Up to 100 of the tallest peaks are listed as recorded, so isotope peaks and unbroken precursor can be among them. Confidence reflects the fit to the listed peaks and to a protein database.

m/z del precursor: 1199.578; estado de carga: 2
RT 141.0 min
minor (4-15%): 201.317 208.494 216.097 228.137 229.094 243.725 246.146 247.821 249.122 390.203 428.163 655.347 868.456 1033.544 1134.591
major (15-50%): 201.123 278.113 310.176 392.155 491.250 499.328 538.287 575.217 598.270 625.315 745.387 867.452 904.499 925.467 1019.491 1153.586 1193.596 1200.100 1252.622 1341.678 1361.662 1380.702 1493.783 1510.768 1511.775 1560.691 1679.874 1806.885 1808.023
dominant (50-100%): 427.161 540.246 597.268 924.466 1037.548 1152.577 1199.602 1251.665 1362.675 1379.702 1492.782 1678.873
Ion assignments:
* 1152.58 = y10
* 1492.78 = y13
* 1379.70 = y12
* 1678.87 = y14
* 1362.68 = y12-NH3
* 924.47 = y8
* 1037.55 = y9
* 310.18 = y2
* 1153.59 = y10 iso1
* 278.11 = b2
* 1380.70 = y12 iso1
* 1679.87 = y14 iso1
* 625.32 = y5
* 538.29 = y4
* 1493.78 = y13 iso1
* 575.22 = b5-NH3
* 201.12 = int(LS)
* 867.45 = y7
* 925.47 = y8 iso1
* 392.16 = b3
* 868.46 = y7 iso1
* 229.09 = int(NN)
Proposed sequence: YNNAEQWLQVDLGELSEVYK - 99%
Modifications: none
Molecular formula: C108H160N26O36
Calculated mass: 2397.1489 Da
Backbone bonds with an ion: 12 of 19
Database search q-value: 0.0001
From protein: F5/8 type C domain-containing protein (NEMVEDRAFT_v1g105476, A7S5M8)
Species: Nematostella vectensis
Order taken from the database: Y1-N2, A4-Q6, Q9-V10, E14-L15, E17-V18, Y19-K20

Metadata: This one is from Nematostella vectensis. Enzymatic digestion was performed using trypsin. Acquisition details: instrument Q Exactive, fragmentation HCD.